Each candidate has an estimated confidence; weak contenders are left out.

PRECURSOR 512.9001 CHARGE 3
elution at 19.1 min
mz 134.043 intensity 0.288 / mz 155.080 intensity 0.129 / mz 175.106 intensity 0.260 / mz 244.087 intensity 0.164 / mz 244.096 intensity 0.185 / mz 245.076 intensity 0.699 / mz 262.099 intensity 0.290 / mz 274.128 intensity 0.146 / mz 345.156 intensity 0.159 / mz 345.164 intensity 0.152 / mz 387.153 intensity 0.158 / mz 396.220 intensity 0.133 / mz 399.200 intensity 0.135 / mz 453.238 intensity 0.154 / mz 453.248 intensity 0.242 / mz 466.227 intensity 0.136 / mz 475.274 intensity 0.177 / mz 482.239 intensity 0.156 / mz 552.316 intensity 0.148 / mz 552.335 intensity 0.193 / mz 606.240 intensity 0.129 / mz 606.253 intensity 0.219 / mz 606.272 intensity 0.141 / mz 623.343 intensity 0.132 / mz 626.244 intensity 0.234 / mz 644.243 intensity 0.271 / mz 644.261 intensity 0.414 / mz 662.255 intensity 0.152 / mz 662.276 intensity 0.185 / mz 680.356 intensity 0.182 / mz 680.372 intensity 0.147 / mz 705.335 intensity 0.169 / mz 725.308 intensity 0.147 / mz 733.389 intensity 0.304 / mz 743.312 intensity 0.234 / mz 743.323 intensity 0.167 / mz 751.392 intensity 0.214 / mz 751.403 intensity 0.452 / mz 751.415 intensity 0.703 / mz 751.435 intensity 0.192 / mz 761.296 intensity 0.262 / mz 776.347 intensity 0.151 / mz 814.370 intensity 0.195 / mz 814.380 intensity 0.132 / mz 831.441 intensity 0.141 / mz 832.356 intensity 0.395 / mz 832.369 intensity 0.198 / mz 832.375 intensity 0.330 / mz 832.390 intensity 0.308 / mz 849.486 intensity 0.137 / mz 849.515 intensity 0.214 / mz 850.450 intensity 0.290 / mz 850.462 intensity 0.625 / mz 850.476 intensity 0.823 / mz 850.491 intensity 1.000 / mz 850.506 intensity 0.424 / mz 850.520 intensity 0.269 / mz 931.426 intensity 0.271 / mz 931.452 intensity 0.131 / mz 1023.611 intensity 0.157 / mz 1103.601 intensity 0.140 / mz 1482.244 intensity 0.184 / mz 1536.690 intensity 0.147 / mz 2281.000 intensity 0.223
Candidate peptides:
1) SPSDTSSVAVGCLAQD, 90%
PTMs: none | Formula: C61H101N17O27S | Mass error: +0.7 ppm | Backbone bonds with an ion: 7 of 15 | Protein: Immunoglobulin heavy constant mu (IGHM, P01871) | Observed mass: 1535.678 Da | Stretches of unproven order: S1-D4, T5-S7, G11-A14
Explained peaks: 134.04 y1; 244.10 y2-H2O; 245.08 y2-NH3; 262.10 y2; 345.16 internal-GCLA; 387.15 b4; 606.25 y6; 644.26 b7-H2O; 662.26 b7; 705.34 y7; 743.32 b8-H2O; 776.35 y8; 814.37 b9-H2O; 832.37 b9; 931.43 b10

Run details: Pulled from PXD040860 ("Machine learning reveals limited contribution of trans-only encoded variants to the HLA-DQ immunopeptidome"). Sampled organism(s): Homo sapiens. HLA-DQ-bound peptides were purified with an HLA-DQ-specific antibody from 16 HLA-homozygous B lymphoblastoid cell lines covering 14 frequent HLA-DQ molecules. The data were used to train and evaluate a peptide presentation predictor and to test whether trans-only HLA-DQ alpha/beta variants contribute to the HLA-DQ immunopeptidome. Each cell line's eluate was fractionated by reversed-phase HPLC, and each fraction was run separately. A protease was not used on the sample before the peptides were measured. Mass spectrometer used: TripleTOF 5600.